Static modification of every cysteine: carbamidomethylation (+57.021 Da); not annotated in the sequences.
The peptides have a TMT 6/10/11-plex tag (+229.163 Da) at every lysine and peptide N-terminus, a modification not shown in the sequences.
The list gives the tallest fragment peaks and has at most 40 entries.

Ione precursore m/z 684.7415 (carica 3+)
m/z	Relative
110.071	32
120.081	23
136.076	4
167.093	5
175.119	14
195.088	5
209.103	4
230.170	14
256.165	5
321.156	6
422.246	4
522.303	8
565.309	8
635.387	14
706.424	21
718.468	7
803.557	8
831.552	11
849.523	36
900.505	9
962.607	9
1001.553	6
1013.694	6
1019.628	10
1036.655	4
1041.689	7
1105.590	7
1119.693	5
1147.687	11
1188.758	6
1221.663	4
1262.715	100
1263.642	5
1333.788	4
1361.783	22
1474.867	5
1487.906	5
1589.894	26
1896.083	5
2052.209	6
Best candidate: MKLPIFIADAFTAR
Confidence: 90%
Modified residues: only the fixed ones
Precursor neutral mass: 2051.203 Da
Order not shown by the fragments: M1-K2, P4-I5, I7-D9, A10-A13
Fragment assignments:
m/z 120.08: immonium F
m/z 175.12: y1
m/z 230.17: cleaved tag
m/z 565.31: y5
m/z 718.47: b2
m/z 803.56: a3
m/z 831.55: b3
m/z 1013.69: a5
m/z 1041.69: b5
m/z 1188.76: b6
m/z 1221.66: y11
m/z 1487.91: b9
m/z 2052.21: p

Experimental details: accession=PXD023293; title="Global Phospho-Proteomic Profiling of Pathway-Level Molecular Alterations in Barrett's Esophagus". In terms of species, the sample is from Homo sapiens. Sample details: material: esophageal biopsy; multiplexed: Barrett's esophagus, paired adjacent normal and non-Barrett's control biopsies. The proteins had been digested by trypsin. Analysis was carried out on Q Exactive HF-X. The peak lists were processed by MaxQuant, which moves fragments of known charge to their 1+ m/z.